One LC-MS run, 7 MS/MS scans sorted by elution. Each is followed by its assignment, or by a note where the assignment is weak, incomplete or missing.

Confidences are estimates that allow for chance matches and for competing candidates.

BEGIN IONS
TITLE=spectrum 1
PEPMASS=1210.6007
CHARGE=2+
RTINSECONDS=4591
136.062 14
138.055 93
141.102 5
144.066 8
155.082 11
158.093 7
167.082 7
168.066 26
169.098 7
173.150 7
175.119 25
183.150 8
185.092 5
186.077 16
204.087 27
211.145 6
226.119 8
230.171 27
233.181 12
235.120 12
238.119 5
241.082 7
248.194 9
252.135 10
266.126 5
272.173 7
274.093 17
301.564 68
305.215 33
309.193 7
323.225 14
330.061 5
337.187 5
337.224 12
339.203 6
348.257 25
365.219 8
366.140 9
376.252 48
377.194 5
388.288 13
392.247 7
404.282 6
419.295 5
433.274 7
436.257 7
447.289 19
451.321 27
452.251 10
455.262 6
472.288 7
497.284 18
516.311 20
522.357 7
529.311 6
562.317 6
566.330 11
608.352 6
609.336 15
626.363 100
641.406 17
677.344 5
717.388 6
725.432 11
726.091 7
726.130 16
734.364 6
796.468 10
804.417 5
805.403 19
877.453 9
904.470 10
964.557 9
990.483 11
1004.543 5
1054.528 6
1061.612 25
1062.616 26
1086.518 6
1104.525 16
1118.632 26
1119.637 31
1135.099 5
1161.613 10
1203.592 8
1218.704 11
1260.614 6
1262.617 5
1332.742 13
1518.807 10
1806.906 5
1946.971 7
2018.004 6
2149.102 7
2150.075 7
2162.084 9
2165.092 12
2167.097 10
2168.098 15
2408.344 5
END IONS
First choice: [TMTpro]-AAS[Phospho]GGSSGENVGPPAAVPGPLSR picked at isotope +1
ID confidence: 70%
Next best: [TMTpro]-AASGGS[Phospho]SGENVGPPAAVPGPLSR picked at isotope +1 [15%]; [TMTpro]-AASGGSS[Phospho]GENVGPPAAVPGPLSR picked at isotope +1 [10%]
Labelled peaks, taking the likeliest candidate:
y1	175.119
y4	472.288
y5	529.311
y6	626.363
y7	725.432
y8	796.468
y10	964.557
y11	1061.612
y12	1118.632
b1	376.252
b2	447.289
y1-NH3	158.093
y4-NH3	455.262
y6-H2O	608.352
y6-NH3	609.336
b3-H3PO4	516.311
b6-H3PO4	717.388
b7-H3PO4	804.417
b9-H3PO4	990.483
b10-H3PO4	1104.525
b11-H3PO4	1203.592
b12-H3PO4	1260.614
a1	348.257
a2	419.295
int GPP	252.135
int PPAA	337.187
int PAAV	339.203
int PGPL	365.219
int PPAAV	436.257
int PGPLS	452.251
cleaved tag	305.215
y11 13C	1062.616
y12 13C	1119.637

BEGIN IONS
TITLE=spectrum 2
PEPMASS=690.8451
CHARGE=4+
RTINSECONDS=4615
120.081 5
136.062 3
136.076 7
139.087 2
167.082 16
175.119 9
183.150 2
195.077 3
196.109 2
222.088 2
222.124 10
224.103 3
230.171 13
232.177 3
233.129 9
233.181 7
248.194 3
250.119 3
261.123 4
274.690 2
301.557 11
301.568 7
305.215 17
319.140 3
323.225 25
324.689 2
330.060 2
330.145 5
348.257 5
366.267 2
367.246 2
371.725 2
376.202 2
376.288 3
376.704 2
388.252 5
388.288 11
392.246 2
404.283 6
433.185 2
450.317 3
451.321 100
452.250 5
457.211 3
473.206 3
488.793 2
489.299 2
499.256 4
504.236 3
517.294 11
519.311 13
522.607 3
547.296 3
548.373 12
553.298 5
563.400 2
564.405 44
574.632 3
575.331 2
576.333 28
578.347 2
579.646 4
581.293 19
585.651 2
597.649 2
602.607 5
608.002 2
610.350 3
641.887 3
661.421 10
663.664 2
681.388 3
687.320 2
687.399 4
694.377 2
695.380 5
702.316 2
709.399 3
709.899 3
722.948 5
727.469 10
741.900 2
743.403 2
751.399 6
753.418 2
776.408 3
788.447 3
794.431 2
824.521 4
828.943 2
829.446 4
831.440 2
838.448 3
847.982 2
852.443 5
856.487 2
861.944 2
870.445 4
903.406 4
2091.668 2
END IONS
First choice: [TMTpro]-M[Oxidation]ELGTPLRHS[Phospho]GSTS[Phospho]PYLK[TMTpro] picked at isotope +2
ID confidence: 25%
Next best: [TMTpro]-M[Oxidation]ELGTPLRHSGS[Phospho]TS[Phospho]PYLK[TMTpro] picked at isotope +2 [25%]; [TMTpro]-M[Oxidation]ELGTPLRHSGST[Phospho]S[Phospho]PYLK[TMTpro] picked at isotope +2 [20%]; [TMTpro]-M[Oxidation]ELGTPLRHS[Phospho]GS[Phospho]TSPYLK[TMTpro] picked at isotope +2 [10%]
Labelled peaks, taking the likeliest candidate:
y1	451.321
y2	564.405
y3	727.469
y4	824.521
y9(2+)	702.316
b1	452.250
b2	581.293
b3	694.377
b4	751.399
b5	852.443
b2-CH4SO	517.294
b4-CH4SO	687.399
b5-CH4SO	788.447
a2	553.298
int PLR	367.246
imm(Y)	136.076
cleaved tag	305.215
b3 13C	695.380

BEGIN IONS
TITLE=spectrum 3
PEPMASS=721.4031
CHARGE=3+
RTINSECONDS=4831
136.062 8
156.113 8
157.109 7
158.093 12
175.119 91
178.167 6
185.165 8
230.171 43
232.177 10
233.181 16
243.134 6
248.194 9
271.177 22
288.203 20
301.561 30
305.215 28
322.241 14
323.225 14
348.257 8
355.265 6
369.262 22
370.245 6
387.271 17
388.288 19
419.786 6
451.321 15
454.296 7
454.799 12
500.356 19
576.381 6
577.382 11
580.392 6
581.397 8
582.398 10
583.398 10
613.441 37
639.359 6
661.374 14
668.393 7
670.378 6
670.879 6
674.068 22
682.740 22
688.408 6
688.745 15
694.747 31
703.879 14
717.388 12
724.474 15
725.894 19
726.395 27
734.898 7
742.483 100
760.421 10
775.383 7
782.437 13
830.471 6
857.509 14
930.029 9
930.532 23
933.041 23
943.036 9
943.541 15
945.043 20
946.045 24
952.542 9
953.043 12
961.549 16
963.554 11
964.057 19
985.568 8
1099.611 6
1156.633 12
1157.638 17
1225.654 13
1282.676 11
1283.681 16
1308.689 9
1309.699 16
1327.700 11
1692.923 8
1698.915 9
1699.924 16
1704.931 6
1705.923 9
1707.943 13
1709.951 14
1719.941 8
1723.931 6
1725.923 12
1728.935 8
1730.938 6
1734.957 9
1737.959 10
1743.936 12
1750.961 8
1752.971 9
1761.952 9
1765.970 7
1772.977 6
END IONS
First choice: [TMTpro]-K[TMTpro]TS[Phospho]GNQDEILVIR picked at isotope +1
ID confidence: 99%
Next best: none found
Bonds covered: 12 of 12 | Organism: Mus musculus | Order taken from the database: none
Labelled peaks:
y1	175.119
y2	288.203
y3	387.271
y4	500.356
y5	613.441
y6	742.483
y7	857.509
y8	985.568
y9	1099.611
y10	1156.633
b1(2+)	369.262
b2(2+)	419.786
y1-H2O	157.109
y1-NH3	158.093
y2-NH3	271.177
y3-NH3	370.245
y6-H2O	724.474
y11-H3PO4	1225.654
b3-H3PO4(2+)	454.296
b7-H3PO4(2+)	661.374
b8-H3PO4(2+)	725.894
b9-H3PO4(2+)	782.437
prec-H3PO4(3+)	688.408
cleaved tag	305.215
b3-H3PO4(2+) 13C	454.799
prec-H3PO4(3+) 13C	688.745
b8-H3PO4(2+) 13C	726.395
y10 13C	1157.638

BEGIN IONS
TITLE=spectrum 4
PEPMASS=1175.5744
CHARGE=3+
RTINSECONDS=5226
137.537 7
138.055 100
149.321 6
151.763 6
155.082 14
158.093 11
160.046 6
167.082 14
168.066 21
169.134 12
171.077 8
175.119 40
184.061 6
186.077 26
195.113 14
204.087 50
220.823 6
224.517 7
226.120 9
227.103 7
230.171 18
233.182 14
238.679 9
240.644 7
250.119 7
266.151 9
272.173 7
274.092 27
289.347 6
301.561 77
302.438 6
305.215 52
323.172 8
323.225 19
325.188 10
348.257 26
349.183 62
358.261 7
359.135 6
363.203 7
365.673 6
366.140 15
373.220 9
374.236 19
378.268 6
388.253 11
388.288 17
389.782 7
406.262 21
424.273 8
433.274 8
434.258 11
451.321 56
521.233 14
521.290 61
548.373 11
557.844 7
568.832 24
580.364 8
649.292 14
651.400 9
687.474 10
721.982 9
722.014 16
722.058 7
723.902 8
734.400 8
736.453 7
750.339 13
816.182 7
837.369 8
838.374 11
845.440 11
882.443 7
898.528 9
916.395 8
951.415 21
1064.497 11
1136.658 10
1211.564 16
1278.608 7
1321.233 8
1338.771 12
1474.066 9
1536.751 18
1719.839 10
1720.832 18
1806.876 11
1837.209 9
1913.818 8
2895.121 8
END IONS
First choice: [TMTpro]-TN[Deamidated]GK[TMTpro]GS[Phospho]PEEQSPSPVQFINSTGAGDSSR picked at isotope +1
ID confidence: 90%
Next best: none found
Bonds covered: 13 of 27 | Organism: Mus musculus | Order taken from the database: G3-Q10, P12-Q16, G22-A23, G24-D25
Labelled peaks:
y1	175.119
y3	349.183
y5	521.233
y7	649.292
y8	750.339
y9	837.369
y10	951.415
y11	1064.497
y12	1211.564
y17	1719.839
y18	1806.876
b1	406.262
b2	521.290
y1-NH3	158.093
b6-H3PO4	1136.658
b6-H3PO4(2+)	568.832
a1	378.268
int PVQ	325.188
cleaved tag	305.215
y9 13C	838.374
y17 13C	1720.832

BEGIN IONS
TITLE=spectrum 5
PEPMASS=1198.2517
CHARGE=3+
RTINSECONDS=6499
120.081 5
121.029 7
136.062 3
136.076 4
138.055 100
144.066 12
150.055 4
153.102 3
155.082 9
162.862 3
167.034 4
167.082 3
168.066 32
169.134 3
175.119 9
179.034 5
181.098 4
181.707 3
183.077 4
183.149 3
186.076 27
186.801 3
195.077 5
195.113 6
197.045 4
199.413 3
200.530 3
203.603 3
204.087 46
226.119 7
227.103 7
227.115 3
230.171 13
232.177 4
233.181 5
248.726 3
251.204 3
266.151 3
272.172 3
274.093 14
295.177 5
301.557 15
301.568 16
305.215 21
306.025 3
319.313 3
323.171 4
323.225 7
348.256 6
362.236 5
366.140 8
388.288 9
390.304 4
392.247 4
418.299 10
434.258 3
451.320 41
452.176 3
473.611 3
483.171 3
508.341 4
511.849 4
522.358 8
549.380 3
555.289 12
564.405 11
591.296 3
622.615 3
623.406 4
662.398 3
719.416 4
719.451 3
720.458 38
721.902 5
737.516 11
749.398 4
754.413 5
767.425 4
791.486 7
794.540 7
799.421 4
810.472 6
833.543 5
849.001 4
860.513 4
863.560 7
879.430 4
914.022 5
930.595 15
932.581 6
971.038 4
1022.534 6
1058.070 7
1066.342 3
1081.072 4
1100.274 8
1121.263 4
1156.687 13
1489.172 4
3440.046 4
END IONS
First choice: [TMTpro]-K[TMTpro]GS[Phospho]S[Phospho]EES[Phospho]VDEDRGLVPEPLPTAK[TMTpro]
ID confidence: 95%
Next best: none found
Bonds covered: 12 of 22 | Organism: Mus musculus | Order taken from the database: S3-V8, D9-E10, R12-V15, P16-E17
Labelled peaks:
y1	451.320
y2	522.358
y3	623.406
y4	720.458
y5	833.543
y6	930.595
y8	1156.687
y12(2+)	791.486
y13(2+)	849.001
y15(2+)	971.038
b1	737.516
b2	794.540
b3-H3PO4	863.560
cleaved tag	305.215

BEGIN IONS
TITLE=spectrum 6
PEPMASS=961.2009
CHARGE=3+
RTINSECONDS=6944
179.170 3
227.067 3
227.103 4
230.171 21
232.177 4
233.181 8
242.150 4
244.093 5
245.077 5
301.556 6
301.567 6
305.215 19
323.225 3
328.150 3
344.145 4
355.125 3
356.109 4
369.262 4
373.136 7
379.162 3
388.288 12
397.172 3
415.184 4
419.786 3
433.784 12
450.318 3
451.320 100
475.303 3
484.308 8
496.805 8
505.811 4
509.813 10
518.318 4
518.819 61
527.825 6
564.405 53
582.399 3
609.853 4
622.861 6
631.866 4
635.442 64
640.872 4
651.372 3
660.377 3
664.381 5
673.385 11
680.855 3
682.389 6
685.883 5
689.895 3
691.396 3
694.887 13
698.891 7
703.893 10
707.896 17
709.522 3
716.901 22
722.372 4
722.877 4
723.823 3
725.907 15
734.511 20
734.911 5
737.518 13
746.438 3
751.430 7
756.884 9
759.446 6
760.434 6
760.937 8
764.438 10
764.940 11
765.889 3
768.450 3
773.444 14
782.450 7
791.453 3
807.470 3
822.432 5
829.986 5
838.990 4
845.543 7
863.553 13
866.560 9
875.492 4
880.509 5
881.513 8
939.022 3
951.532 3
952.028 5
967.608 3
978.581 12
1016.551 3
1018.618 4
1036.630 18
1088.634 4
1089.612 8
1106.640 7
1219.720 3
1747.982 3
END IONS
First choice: [TMTpro]-K[TMTpro]ETS[Phospho]PETSLIQDEVALK[TMTpro] picked at isotope +1
ID confidence: 98%
Next best: none found
Bonds covered: 12 of 16 | Organism: Mus musculus | Order taken from the database: S4-E6, T7-L9
Labelled peaks:
y1	451.320
y2	564.405
y3	635.442
y4	734.511
y5	863.553
y6	978.581
y7	1106.640
y8	1219.720
b1	737.518
b1(2+)	369.262
b2	866.560
b2(2+)	433.784
b3	967.608
b3(2+)	484.308
b6(2+)	680.855
y5-H2O	845.543
y7-H2O	1088.634
y7-NH3	1089.612
b3-H2O(2+)	475.303
b4-H3PO4	1036.630
b4-H3PO4(2+)	518.819
b6-H3PO4(2+)	631.866
b7-H3PO4(2+)	682.389
b7-H2O(2+)	722.372
b8-H3PO4(2+)	725.907
b8-H2O(2+)	765.889
b9-H3PO4(2+)	782.450
b9-H2O(2+)	822.432
b10-H3PO4(2+)	838.990
a1	709.522
int DE-H2O	227.067
int PE	227.103
int IQ	242.150
int QD	244.093
int DE	245.077
int PET	328.150
int DEV	344.145
int QDE-H2O	355.125
int QDE	373.136
int PETS	415.184
cleaved tag	305.215
b7-H2O(2+) 13C	722.877

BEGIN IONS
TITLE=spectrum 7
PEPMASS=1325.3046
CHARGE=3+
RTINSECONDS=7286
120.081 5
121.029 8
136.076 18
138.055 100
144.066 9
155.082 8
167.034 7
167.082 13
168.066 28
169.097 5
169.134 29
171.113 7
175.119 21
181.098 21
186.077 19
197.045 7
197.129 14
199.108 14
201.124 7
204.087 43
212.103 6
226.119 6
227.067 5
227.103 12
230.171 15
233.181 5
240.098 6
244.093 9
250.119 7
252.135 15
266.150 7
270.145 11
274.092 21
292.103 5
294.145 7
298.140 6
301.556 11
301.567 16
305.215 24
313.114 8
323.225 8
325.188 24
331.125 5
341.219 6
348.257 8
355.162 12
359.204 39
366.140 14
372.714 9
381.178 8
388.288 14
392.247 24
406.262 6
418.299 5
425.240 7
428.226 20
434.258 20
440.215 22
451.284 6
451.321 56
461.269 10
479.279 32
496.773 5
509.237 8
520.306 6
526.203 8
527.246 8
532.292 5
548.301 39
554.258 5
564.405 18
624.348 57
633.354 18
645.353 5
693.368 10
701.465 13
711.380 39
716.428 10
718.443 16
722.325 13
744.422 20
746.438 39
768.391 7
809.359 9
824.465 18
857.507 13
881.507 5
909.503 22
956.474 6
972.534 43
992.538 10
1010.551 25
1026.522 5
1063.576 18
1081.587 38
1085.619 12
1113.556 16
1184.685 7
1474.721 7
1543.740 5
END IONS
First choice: [TMTpro]-ENPVLDIVS[Phospho]NPEQSAVEQGDSN[Deamidated]SSFNEHLK[TMTpro] picked at isotope +1
ID confidence: 20%
Next best: [TMTpro]-ENPVLDIVS[Phospho]N[Deamidated]PEQSAVEQGDSNSSFNEHLK[TMTpro] picked at isotope +1 [20%]; [TMTpro]-ENPVLDIVS[Phospho]NPEQSAVEQGDSNSSFN[Deamidated]EHLK[TMTpro] picked at isotope +1 [20%]; [TMTpro]-ENPVLDIVS[Phospho]NPEQSAVEQ[Deamidated]GDSNSSFNEHLK[TMTpro] picked at isotope +1 [5%]
Labelled peaks, taking the likeliest candidate:
y1	451.321
y2	564.405
y3	701.465
b1	434.258
b2	548.301
b3	645.353
b4	744.422
b5	857.507
b6	972.534
b7	1085.619
b8	1184.685
a1	406.262
a2	520.306
a4	716.428
int PEQ	355.162
int PVLD	425.240
imm(F)	120.081
cleaved tag	305.215

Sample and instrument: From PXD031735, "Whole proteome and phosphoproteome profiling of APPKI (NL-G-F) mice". This sample is of Mus musculus origin. The sample: material: brain. The peptides result from digestion with trypsin. How were the spectra acquired? On Q Exactive HF, using HCD.